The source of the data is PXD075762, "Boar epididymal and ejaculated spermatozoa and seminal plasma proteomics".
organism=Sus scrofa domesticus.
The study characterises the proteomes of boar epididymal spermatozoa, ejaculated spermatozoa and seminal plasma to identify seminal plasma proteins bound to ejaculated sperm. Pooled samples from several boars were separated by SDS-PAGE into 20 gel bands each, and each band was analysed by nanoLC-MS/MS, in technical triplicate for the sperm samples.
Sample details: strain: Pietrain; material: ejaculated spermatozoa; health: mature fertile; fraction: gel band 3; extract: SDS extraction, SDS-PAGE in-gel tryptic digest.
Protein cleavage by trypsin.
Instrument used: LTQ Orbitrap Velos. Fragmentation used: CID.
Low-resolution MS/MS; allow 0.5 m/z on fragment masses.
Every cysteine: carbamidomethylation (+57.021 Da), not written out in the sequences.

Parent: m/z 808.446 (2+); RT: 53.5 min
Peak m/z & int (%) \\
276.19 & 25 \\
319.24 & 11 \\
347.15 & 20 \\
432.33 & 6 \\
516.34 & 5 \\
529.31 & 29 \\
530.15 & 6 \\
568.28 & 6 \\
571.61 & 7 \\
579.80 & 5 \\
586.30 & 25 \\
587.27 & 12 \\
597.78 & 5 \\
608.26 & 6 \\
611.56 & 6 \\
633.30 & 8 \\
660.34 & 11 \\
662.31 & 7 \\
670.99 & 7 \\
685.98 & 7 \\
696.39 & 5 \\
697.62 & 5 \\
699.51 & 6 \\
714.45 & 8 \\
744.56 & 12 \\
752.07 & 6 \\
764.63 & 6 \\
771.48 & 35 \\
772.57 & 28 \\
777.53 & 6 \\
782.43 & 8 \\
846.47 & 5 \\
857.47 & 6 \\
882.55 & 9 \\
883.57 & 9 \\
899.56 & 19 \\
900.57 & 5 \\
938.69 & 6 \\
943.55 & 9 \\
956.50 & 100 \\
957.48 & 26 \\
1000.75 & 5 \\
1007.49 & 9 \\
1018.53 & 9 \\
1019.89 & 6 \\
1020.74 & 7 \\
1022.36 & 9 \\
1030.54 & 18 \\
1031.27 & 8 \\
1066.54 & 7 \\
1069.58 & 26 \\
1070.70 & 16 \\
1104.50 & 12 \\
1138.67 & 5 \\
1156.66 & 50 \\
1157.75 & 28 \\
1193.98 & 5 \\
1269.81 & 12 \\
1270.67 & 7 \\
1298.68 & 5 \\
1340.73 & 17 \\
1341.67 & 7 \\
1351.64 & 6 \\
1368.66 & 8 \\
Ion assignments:
y3: 319.24
y6: 586.30
y7: 714.45
y8: 771.48
y9: 899.56
y10: 956.50
y11: 1069.58
y12: 1156.66
y13: 1269.81
y14: 1340.73
y14++: 670.99
b2: 276.19
b3: 347.15
b6: 660.34
b10: 1030.54
b14: 1368.66
y6-H2O: 568.28
y7-H2O: 696.39
y9-NH3: 882.55
y12-H2O: 1138.67
b7-H2O: 699.51
b14-NH3: 1351.64
y5 or b5-H2O: 529.31
y6 isotope: 587.27
y9 isotope: 900.57
y10 isotope: 957.48
y11 isotope: 1070.70
y12 isotope: 1157.75
y13 isotope: 1270.67
y14 isotope: 1341.67
Potential peptides:
1) FQAISLGQGQGPIATK (prob. 0.99)
Molecular formula: C72H118N20O22
Theoretical neutral mass: 1614.8730 Da
Share of listed intensity explained: 69%
Backbone bonds with an ion: 11 of 15
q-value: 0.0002
Observed mass: 1614.877 Da